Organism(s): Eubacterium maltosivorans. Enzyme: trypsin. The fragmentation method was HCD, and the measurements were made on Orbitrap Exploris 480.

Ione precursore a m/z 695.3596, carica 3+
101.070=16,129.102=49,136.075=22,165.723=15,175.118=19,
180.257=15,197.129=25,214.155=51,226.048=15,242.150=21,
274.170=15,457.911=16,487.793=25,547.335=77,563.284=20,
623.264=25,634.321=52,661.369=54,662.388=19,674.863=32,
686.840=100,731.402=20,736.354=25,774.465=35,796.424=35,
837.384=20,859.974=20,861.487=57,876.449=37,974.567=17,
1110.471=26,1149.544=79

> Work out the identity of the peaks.
175.12 is y1 +R, 547.34 is y4 +PFK, 274.17 is y4++, 661.37 is y5 +N, 774.47 is y6 +L, 861.49 is y7 +S, 974.57 is y8 +L, 487.79 is y8++, 674.86 is y12++, 731.40 is y13++ +I, 859.97 is y15++ +KE, 623.26 is b5, 736.35 is b6 +I, 837.38 is b7 +T, 136.08 is Y immonium

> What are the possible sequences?
SDYKEITTGDLSLNPFKR (high, 99%)

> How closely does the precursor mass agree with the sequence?
Theoretical m/z = 695.3601, thus error = -0.8 ppm.

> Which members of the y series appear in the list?
y1, y4, y5, y6, y7, y8, y12, y13 and y15.

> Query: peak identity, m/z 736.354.
The ion at m/z 736.354 is b6, corresponding to the first 6 residues (SDYKEI), charge 1+.